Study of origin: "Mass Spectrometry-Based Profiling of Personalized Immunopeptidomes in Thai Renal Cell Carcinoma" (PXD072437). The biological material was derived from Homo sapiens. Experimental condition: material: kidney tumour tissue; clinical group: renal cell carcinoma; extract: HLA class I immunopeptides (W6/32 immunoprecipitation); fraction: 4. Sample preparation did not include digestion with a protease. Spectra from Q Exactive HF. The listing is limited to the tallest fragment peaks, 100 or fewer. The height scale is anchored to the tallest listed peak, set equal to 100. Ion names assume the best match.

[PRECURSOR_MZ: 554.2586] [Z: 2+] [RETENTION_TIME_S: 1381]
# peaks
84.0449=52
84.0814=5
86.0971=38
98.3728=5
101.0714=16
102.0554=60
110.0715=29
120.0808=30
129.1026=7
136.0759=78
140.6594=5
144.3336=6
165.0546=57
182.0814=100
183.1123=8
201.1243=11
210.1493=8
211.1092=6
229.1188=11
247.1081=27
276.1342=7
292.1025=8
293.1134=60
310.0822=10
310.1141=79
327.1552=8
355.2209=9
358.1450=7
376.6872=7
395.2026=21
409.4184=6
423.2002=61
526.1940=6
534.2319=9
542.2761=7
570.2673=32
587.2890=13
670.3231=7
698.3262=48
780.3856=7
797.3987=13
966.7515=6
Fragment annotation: 182.0814 (y1) | 310.1141 (b3) | 423.2002 (b4) | 570.2673 (b5) | 698.3262 (b6) | 797.3987 (b7) | 293.1134 (y2-18) | 780.3856 (y6-18) | 292.1025 (b3-18) | 395.2026 (a4) | 542.2761 (a5) | 201.1243 (int(VE-28)) | 211.1092 (int(VE-18)) | 229.1188 (int(VE)) | 276.1342 (int(FQ)) | 84.0449 (Imm-E-18) | 86.0971 (Imm-L/I) | 101.0714 (Imm-Q) | 102.0554 (Imm-E) | 110.0715 (Imm-H) | 120.0808 (Imm-F) | 136.0759 (Imm-Y)
Possible identities:
#1 DGHLFQVEY | 99%
Mods: none | Elemental formula: C51H70N12O16 | Calculated mass: 1106.5033 Da | Precursor mass error: -0.6 ppm | Backbone bonds with an ion: 6 of 8 | Observed mass: 1106.503 Da